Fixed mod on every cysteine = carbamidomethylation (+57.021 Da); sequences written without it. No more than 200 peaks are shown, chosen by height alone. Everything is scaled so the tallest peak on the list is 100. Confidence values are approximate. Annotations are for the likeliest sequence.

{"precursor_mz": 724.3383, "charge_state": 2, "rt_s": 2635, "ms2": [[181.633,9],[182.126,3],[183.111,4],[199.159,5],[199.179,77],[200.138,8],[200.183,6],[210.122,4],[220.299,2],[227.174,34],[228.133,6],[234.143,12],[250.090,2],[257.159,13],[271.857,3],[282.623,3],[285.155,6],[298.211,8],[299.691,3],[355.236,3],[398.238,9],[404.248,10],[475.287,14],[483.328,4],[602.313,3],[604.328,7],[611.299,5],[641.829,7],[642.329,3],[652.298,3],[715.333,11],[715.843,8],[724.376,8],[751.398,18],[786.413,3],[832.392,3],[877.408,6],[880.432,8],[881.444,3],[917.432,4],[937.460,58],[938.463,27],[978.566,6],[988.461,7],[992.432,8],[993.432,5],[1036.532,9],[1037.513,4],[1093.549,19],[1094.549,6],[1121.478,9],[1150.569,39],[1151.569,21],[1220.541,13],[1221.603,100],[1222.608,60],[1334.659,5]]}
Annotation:
| m/z | ion |
|---|---|
| 234.143 | y2 |
| 877.408 | y7 |
| 992.432 | y8 |
| 1121.478 | y9 |
| 1220.541 | y10 |
| 228.133 | b2 |
| 210.122 | b2-H2O |
| 200.138 | a2 |
| 715.333 | prec-H2O++ |
| 993.432 | y8 isotope |
First choice: QVVEDGYEFFSK
Est. probability: 85%
Close rivals: none of these - 15%
Mods: none
Elemental formula: C67H94N14O22
Theoretical neutral mass: 1446.6667 Da
Precursor mass error: -3.2 ppm
Share of listed intensity explained: 11%
Protein: Serine/threonine-protein phosphatase PP1-2 (GLC7, P32598)
Measured neutral mass: 1446.662 Da
Cleavage: one end was not made by the enzyme

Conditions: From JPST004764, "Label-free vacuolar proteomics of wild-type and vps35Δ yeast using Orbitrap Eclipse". The sample analysed here came from Saccharomyces cerevisiae. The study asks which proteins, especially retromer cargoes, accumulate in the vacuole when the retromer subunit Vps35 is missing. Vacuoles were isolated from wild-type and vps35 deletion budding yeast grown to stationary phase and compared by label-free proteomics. Sample conditions: strain: BY4741; material: isolated vacuoles; genotype: wild type; time: stationary phase. The protein sample was treated with trypsin for digestion. Instrument: Orbitrap Eclipse (fragmentation by HCD).